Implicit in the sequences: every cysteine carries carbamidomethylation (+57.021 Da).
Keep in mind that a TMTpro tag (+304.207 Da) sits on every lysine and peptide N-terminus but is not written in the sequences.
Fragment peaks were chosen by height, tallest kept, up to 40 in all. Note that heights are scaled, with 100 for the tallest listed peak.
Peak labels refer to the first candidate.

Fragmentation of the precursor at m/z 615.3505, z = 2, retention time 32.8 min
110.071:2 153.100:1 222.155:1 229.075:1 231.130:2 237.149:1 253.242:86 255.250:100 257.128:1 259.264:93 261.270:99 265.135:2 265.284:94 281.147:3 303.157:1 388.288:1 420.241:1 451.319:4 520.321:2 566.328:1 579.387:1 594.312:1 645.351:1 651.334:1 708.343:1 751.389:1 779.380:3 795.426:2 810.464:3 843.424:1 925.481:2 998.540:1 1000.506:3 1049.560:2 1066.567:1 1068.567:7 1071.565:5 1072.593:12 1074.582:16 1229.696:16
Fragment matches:
| m/z | ion |
|---|---|
| 451.319 | y1 +K |
| 579.387 | y3 +GA |
| 810.464 | y6 +SSG |
| 420.241 | b1 +D |
| 594.312 | b3 +SS |
| 651.334 | b4 +G |
| 708.343 | b5 +G |
| 779.380 | b6 +A |
| 751.389 | a6 |
| 1229.696 | p |
Peptide: DSSGGAK (90%)
Modified residues: only the fixed ones | Theoretical neutral mass: 1228.6909 Da | Mass error: -3.6 ppm | Share of listed intensity explained: 6% | Protein's organism: Cricetulus griseus | Order taken from the database: none

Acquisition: Sample: Cricetulus griseus. Recorded for this sample: run type: fraction series; strain: CHO-K1 GS; material: cells; extract: tryptic peptides, high pH reversed-phase fraction; fraction: fraction 2. Proteolysis: trypsin. Mass spectrometer: timsTOF Pro.